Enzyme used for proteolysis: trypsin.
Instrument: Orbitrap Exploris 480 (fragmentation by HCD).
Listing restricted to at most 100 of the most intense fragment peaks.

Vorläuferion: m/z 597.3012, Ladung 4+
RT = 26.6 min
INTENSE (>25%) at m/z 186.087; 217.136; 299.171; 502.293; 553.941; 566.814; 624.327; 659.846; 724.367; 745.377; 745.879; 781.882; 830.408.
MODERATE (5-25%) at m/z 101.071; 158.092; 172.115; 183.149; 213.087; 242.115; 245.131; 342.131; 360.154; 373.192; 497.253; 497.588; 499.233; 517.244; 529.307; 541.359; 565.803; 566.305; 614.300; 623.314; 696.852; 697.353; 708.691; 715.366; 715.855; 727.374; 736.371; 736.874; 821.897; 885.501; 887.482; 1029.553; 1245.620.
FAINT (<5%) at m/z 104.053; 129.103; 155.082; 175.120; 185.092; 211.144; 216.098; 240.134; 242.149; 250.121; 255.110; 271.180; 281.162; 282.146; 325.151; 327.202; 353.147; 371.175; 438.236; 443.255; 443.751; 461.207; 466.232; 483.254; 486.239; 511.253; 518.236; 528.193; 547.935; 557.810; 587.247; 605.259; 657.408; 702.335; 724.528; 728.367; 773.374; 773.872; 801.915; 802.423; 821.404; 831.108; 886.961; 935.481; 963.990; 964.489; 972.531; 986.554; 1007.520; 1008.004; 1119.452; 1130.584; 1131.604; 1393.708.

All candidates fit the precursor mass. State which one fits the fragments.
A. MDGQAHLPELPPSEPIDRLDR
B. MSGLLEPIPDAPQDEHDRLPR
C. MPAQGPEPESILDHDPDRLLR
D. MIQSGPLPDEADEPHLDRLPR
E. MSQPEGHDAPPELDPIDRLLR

D fits best.

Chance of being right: 99%
Marked peaks: 830.408: y14^2+; 781.882: y13^2+; 724.367: y12^2+; 553.941: y14^3+; 566.814: y9^2+; 502.293: y8^2+; 217.136: a2; 624.327: y10^2+; 659.846: y11^2+; 158.092: y1-NH3; 213.087: int PD; 517.244: b5; 245.131: b2; 821.897: y14-NH3^2+; 541.359: y4; 342.131: int PDE; 715.366: y12-H2O^2+; 614.300: b6; 373.192: b3; 499.233: b5-H2O; 715.855: y12-NH3^2+; 727.374: b7; 183.149: int PL-CO; 242.115: int SGP; 101.071: immonium Q; 557.810: y9-H2O^2+; 886.961: y15^2+; 185.092: int PD-CO; 271.180: y4^2+; 821.404: y14-H2O^2+; 935.481: y16^2+; 104.053: immonium M; 528.193: int PDEAD; 964.489: y17^2+ isotope; 175.120: y1; 773.872: y13-NH3^2+ isotope; 483.254: y12^3+; 155.082: int GP; 216.098: int QS; 986.554: y8-NH3; 773.374: y13-NH3^2+; 1007.520: y18^2+; 963.990: y17^2+; 242.149: int IQ; 211.144: int PL
Apparently also in the isolation window: NAIPFDTGSPMKPSGIR (3+), giving 186.087: b2; 299.171: b3; 529.307: y5; 657.408: y6; 885.501: y8; 972.531: y9; 1029.553: y10; 1245.620: y12